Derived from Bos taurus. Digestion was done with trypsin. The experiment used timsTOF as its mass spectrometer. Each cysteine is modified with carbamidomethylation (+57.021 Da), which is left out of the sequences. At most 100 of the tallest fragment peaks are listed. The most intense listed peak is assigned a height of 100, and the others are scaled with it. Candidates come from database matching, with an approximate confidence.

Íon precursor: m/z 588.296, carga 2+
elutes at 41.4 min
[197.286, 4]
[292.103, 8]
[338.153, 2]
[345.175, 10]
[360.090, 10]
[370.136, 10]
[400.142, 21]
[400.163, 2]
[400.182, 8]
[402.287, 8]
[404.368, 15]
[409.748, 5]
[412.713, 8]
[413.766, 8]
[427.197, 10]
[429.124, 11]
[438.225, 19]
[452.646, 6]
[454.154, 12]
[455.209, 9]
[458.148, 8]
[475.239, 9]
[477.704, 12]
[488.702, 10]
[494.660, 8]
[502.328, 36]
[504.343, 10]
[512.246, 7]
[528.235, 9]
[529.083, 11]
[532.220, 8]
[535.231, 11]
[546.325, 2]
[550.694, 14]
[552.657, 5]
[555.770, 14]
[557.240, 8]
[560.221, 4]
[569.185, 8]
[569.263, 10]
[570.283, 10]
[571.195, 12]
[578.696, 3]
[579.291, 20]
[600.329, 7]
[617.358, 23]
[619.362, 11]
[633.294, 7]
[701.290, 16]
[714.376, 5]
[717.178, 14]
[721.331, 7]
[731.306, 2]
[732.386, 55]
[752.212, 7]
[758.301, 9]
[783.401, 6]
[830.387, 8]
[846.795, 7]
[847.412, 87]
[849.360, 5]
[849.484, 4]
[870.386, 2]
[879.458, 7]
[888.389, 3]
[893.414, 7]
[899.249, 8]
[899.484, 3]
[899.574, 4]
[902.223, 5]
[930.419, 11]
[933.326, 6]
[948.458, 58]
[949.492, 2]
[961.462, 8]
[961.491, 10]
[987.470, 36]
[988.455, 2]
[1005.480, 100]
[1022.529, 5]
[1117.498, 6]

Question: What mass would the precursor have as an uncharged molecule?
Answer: Computed: 1174.577 Da. Method: (m/z − 1.00728) × 2.

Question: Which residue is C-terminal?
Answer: Arginine, symbol R.

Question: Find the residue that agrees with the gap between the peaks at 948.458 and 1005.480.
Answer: Delta = 57.022; match: glycine (G) (residue mass 57.021).

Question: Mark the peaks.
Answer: y4 = 502.328, y5 +D = 617.358, y6 +D = 732.386, y7 +D = 847.412, y8 +T = 948.458, y9 +G = 1005.480, b9 = 888.389, y5-17 = 600.329, y6-18 = 714.376, y7-17 = 830.387, y9-18 = 987.470, y9-17 = 988.455, b9-18 = 870.386, precursor-18^2+ = 579.291

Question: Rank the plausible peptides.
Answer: {"GLGTDDDTLIR": "99%"}

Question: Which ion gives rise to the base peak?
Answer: m/z: 1005.480 | Ion: y9 | Description: the last 9 residues (GTDDDTLIR), charge 1+

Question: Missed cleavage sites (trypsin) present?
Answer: None present.

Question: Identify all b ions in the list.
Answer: b9.